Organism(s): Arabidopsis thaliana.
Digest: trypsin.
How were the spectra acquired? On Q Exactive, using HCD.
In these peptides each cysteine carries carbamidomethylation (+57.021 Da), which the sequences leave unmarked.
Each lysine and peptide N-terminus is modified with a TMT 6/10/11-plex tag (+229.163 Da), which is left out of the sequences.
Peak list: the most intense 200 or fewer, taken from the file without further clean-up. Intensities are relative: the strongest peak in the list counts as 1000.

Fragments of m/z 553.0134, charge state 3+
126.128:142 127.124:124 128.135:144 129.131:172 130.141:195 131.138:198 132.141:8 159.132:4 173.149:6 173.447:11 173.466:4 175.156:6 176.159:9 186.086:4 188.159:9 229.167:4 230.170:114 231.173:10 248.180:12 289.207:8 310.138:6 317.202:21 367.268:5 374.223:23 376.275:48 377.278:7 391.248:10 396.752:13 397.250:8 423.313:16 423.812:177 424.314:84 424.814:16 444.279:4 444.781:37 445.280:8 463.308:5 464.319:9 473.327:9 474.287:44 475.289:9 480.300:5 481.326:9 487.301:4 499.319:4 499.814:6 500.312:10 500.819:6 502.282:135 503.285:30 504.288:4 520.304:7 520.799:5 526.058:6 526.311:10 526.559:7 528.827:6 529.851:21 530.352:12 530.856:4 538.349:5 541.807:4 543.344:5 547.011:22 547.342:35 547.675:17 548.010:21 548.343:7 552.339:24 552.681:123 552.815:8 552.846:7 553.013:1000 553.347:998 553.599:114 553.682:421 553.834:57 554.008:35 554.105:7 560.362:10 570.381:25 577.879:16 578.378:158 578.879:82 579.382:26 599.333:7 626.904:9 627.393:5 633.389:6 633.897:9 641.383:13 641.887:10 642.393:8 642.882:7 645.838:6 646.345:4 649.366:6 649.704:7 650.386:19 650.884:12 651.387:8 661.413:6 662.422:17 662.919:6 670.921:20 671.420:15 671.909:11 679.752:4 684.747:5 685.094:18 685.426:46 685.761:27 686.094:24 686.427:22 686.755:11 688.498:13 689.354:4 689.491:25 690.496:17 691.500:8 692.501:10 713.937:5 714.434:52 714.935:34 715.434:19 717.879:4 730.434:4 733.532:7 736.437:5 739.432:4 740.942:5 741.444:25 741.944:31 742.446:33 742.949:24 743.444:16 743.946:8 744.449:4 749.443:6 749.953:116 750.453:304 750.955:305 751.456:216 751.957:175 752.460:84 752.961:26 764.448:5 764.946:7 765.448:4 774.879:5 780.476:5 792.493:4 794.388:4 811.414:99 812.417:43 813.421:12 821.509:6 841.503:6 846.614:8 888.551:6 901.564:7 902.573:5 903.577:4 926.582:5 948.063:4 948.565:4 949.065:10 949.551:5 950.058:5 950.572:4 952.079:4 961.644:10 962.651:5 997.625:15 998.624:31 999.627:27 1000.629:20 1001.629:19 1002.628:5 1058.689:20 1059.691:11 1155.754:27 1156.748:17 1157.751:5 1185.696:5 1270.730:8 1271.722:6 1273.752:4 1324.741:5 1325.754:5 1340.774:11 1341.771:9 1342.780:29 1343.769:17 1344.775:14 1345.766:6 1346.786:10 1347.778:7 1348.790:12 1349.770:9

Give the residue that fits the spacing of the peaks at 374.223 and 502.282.
The gap comes to 128.059. The residue that fits is glutamine (Q), residue mass 128.059.

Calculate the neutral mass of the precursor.
With 1.00728 as the proton mass, (m/z − 1.00728) × 3 = 1656.018 Da.

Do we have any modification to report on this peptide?
None to report.

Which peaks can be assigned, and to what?
376.28 y1 +K | 733.53 y2 +K | 367.27 y2 2+ | 846.61 y3 +L | 423.81 y3 2+ | 961.64 y4 +D | 481.33 y4 2+ | 1058.69 y5 +P | 529.85 y5 2+ | 1155.75 y6 +P | 578.38 y6 2+ | 670.92 y8 2+ +GQ | 317.20 b1 +S | 374.22 b2 +G | 502.28 b3 +Q | 599.33 b4 +P | 811.41 b6 +PD | 641.38 b8 2+ +LK | 633.90 y7-NH3 2+ | 794.39 b6-NH3 | 289.21 a1 | 474.29 a3 | 547.01 prec-H2O 3+ | 547.34 prec-NH3 3+ | 553.01 prec 3+ | 310.14 PPD internal | 780.48 PPDLK internal | 230.17 tag ion | 126.13 reporter | 127.12 reporter | 128.14 reporter | 129.13 reporter | 130.14 reporter | 131.14 reporter | 132.14 reporter isotope | 231.17 tag ion isotope | 377.28 y1 isotope | 424.31 y3 2+ isotope | 424.81 y3 2+ 2nd isotope | 475.29 a3 isotope | 503.29 b3 isotope | 504.29 b3 2nd isotope | 530.35 y5 2+ isotope | 530.86 y5 2+ 2nd isotope | 547.68 prec-NH3 3+ isotope | 548.01 prec-NH3 3+ 2nd isotope | 548.34 prec-NH3 3+ 3rd isotope | 553.35 prec 3+ isotope | 553.68 prec 3+ 2nd isotope | 578.88 y6 2+ isotope | 579.38 y6 2+ 2nd isotope | 641.89 b8 2+ isotope | 642.39 b8 2+ 2nd isotope | 671.42 y8 2+ isotope | 812.42 b6 isotope | 813.42 b6 2nd isotope | 962.65 y4 isotope | 1059.69 y5 isotope | 1156.75 y6 isotope | 1157.75 y6 2nd isotope

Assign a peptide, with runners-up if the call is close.
SGQPPDLKK
Estimated confidence: almost certain

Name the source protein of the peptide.
Probable small nuclear ribonucleoprotein G (At2g23930, O82221), residues 4 to 12 (other genes whose proteins hold it: 2).

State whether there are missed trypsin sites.
Missed after K8; count 1.

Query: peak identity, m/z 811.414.
It is b6 at m/z 811.414: the first 6 residues (SGQPPD), charge 1+.

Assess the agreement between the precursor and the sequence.
The m/z calculates to 553.0132, so the error is +0.3 ppm.